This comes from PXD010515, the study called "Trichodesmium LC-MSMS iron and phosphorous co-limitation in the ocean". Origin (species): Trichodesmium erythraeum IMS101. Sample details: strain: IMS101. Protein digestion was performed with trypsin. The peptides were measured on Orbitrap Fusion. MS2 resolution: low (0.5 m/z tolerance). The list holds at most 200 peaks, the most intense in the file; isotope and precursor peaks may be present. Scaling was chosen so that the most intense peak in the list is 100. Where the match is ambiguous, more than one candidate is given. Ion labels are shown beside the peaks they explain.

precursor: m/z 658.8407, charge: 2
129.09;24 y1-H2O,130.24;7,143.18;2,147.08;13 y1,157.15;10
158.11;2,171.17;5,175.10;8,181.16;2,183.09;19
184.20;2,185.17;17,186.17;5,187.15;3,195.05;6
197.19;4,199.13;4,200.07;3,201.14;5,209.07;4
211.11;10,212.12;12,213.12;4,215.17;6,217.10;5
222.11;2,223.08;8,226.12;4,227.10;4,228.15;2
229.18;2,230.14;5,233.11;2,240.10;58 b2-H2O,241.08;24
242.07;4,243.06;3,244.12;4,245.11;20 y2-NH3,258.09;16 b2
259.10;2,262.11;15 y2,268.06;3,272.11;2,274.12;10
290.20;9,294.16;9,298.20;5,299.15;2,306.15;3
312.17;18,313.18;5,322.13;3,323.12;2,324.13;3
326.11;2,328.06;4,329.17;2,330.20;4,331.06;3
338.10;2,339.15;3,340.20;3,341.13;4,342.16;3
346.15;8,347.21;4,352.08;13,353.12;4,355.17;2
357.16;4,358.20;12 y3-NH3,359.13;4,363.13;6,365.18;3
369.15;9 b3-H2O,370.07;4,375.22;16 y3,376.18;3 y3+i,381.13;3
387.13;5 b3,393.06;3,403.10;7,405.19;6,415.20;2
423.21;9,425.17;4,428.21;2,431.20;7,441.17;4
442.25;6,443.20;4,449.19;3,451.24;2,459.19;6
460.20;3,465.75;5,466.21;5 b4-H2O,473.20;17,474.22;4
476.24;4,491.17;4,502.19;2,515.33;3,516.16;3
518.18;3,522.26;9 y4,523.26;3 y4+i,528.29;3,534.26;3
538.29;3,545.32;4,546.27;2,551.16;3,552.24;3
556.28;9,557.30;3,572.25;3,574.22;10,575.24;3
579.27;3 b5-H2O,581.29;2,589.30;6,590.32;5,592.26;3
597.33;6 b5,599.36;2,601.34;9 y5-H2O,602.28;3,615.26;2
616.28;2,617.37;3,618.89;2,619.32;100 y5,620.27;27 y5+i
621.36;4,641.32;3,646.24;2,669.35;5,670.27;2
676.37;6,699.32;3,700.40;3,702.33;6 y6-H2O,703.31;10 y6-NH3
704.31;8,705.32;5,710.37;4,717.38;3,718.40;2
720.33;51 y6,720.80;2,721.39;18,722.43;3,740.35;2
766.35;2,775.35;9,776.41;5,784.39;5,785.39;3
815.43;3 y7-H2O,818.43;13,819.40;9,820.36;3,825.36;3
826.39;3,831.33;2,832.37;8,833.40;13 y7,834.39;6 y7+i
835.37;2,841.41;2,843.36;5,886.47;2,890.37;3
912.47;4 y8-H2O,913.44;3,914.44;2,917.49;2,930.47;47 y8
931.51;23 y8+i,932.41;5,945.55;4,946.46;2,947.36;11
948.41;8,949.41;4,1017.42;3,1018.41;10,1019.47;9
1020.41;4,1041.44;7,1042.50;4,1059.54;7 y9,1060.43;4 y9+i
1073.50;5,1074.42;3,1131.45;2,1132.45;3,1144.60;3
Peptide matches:
1) EQEPITPFIDK	almost certain
Modifications: none
Theoretical neutral mass: 1315.6660 Da
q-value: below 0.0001
From protein: Uncharacterized protein (Tery_5011, Q10V01)
Location: 414-424
Protein's organism: Trichodesmium erythraeum
Observed mass: 1315.667 Da